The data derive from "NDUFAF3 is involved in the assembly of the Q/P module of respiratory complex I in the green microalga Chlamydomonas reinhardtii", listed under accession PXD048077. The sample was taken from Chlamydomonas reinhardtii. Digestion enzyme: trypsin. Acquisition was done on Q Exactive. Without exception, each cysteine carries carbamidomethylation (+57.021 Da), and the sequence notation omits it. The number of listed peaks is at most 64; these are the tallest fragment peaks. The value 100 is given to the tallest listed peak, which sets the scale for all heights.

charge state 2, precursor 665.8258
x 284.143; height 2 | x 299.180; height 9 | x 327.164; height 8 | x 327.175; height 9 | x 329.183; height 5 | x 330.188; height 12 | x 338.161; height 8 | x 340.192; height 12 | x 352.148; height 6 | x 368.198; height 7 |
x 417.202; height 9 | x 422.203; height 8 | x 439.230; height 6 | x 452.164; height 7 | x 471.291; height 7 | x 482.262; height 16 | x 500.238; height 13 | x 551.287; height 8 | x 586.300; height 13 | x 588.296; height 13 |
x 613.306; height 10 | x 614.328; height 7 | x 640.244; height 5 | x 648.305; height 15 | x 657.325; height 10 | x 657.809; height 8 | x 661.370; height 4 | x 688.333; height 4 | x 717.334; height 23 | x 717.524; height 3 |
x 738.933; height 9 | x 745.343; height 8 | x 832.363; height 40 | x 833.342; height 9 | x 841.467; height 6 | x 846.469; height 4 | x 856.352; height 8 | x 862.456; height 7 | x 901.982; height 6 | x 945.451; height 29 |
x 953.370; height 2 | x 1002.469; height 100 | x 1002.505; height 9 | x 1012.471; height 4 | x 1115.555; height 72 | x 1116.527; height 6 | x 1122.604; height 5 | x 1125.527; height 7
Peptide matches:
1. SQLGLDMFTYR, probability 0.99
Modifications: none; Calculated mass: 1329.6387 Da; Share of listed intensity explained: 58%; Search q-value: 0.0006; Species: Chlamydomonas reinhardtii; Order not shown by the fragments: S1-Q2, T9-R11
Marked peaks: 439.23 [y3]; 586.30 [y4]; 717.33 [y5]; 832.36 [y6]; 945.45 [y7]; 1002.47 [y8]; 1115.56 [y9]; 329.18 [b3]; 745.34 [b7]; 422.20 [y3-17]; 613.31 [y10-18^2]; 368.20 [b4-18]; 482.26 [b5-17]; 657.33 [prec-17^2]